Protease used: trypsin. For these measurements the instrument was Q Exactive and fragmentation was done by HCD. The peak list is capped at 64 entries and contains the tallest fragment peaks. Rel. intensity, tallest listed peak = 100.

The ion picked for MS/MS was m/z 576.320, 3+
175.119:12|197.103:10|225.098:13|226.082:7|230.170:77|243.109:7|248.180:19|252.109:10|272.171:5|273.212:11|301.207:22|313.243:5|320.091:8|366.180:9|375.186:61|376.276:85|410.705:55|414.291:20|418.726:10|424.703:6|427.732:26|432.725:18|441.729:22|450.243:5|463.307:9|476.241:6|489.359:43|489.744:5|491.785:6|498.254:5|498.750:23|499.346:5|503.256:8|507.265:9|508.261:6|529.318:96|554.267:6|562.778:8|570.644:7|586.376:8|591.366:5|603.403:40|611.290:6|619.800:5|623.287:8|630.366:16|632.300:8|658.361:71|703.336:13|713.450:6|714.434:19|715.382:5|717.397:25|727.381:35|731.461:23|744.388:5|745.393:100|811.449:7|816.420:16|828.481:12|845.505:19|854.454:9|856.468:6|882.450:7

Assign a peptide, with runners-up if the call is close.
1. (tmt)-ALDESHNQNLK(tmt) [very high]

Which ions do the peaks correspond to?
{"internal SH-CO": 197.103, "internal SH": 225.098, "cleaved tag": 230.170, "internal NQ": 243.109, "internal HN": 252.109, "a1": 273.212, "b1": 301.207, "y1": 376.276, "b2": 414.291, "b6-H2O(2+)": 432.725, "b6(2+)": 441.729, "y2": 489.359, "b7-H2O(2+)": 489.744, "y6(2+)": 491.785, "b7(2+)": 498.750, "b3": 529.318, "b8-NH3(2+)": 554.267, "b8(2+)": 562.778, "precursor-NH3(3+)": 570.644, "y3-NH3": 586.376, "y3": 603.403, "b9-NH3(2+)": 611.290, "b9(2+)": 619.800, "a4": 630.366, "b4": 658.361, "y4-H2O": 713.450, "y4-NH3": 714.434, "a5": 717.397, "b5-H2O": 727.381, "y4": 731.461, "b5": 745.393, "y5-NH3": 828.481, "y5": 845.505, "a6": 854.454, "b6": 882.450}

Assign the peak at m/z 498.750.
Peak m/z 498.750 -> b7(2+): the first 7 residues (ALDESHN), charge 2+.